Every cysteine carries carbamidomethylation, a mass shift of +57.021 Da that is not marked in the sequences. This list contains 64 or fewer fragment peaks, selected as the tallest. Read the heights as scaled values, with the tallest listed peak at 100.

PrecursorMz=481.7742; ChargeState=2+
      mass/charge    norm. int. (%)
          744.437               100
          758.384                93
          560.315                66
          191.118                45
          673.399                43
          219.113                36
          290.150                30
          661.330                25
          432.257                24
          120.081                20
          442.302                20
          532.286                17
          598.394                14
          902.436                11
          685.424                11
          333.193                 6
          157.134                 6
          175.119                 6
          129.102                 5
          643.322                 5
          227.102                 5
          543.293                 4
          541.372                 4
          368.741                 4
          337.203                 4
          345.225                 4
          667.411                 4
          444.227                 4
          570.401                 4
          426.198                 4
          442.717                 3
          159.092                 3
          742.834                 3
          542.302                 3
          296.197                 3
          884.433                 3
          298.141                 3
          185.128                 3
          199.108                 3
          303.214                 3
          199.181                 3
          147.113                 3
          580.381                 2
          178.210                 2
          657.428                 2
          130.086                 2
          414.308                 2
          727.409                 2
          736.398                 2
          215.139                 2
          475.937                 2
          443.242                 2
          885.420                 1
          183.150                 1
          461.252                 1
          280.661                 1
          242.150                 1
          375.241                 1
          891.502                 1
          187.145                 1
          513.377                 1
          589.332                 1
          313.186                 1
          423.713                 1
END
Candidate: AFAIQSAVR
P(correct): 99%
Runners-up: none close
Modified residues: none
Formula: C43H71N13O12
Error: -0.7 ppm
Intensity explained: 58%
Bonds covered: 7 of 8
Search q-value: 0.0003
Precursor neutral mass: 961.534 Da
Residues whose order the peaks leave open: A7-V8
Peak annotations: y7 = 744.437, y5 = 560.315, a2 = 191.118, y6 = 673.399, b2 = 219.113, b3 = 290.150, y4 = 432.257, F immonium = 120.081, int(AI-CO) = 157.134, y1 = 175.119, y5-NH3 = 543.293, y6^2 = 337.203, y3 = 345.225, y5-H2O = 542.302, int(AI) = 185.128, y7-NH3 = 727.409, y5^2 = 280.661, int(IQ) = 242.150, y8 = 891.502, int(AIQ) = 313.186

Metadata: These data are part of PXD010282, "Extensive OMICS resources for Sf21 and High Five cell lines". The study's record names Spodoptera frugiperda and Trichoplusia ni. Recorded for this sample: strain: High Five; material: cells; extract: tryptic peptides, high pH reversed-phase prefractionated; method: MaxQuant Andromeda peak list, HCD FTMS. Protease used: trypsin. The software merged each recognised isotope cluster into one peak at charge 1.